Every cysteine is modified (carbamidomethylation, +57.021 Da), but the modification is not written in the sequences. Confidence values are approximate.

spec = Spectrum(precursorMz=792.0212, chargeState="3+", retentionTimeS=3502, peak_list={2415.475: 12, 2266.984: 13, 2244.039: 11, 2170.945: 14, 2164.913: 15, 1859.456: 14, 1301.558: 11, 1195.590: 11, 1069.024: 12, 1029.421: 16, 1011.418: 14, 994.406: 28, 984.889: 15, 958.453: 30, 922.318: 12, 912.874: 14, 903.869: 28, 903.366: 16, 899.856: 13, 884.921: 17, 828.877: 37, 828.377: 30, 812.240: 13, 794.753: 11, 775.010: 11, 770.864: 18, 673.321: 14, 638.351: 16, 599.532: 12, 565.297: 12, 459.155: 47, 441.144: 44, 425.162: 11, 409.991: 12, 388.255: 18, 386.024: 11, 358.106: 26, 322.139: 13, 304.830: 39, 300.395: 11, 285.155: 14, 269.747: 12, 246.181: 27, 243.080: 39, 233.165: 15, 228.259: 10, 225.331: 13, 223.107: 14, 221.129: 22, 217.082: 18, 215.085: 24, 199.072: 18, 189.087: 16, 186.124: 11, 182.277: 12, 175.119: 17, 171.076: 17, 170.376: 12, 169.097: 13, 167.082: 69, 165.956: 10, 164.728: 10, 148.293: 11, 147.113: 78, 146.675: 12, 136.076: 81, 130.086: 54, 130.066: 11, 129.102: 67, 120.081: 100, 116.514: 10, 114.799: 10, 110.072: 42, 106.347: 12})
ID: [-17.0265]-QMDTFIDHDRDMTFSYAAVK
P(correct): 99%
Molecular formula: C104H152N26O34S2
Calculated monoisotopic mass: 2373.0406 Da
Share of listed intensity explained: 57%
Annotated peaks:
H immonium 110.072
F immonium 120.081
y1-H2O 129.102
y1-NH3 130.086
Y immonium 136.076
y1 147.113
DT-CO internal 189.087
DT-H2O internal 199.072
a2 215.085
DT internal 217.082
b2 243.080
y2 246.181
SYA internal 322.139
b3 358.106
y4 388.255
b4-H2O 441.144
b4 459.155
y6 638.351
y13(2+) 770.864
y14(2+) 828.377
y14(2+) iso1 828.877
y15(2+) 884.921
b15-H2O(2+) 903.366
b15-H2O(2+) iso1 903.869
y16(2+) 958.453
b17(2+) 1029.421

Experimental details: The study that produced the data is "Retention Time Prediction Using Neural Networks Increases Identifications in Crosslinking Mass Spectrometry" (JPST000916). Sample: Escherichia coli. E. coli K-12 lysate SEC-fractionated, crosslinked with DSS, pooled, reduced/alkylated, LysC/trypsin digested, SCX and hSAX fractionated; nano-RP C18 50 cm LC, Q Exactive HF (or Fusion Lumos), top10 stepped-HCD, precursors z=3-6. The sample: strain: K-12 BW25113; material: cell lysate (soluble high molecular weight proteome); treatment: crosslinked with disuccinimidyl suberate; extract: SEC fractions pooled, SCX and hSAX fractionation; fraction: SCX 18, hSAX 10. Protease: trypsin.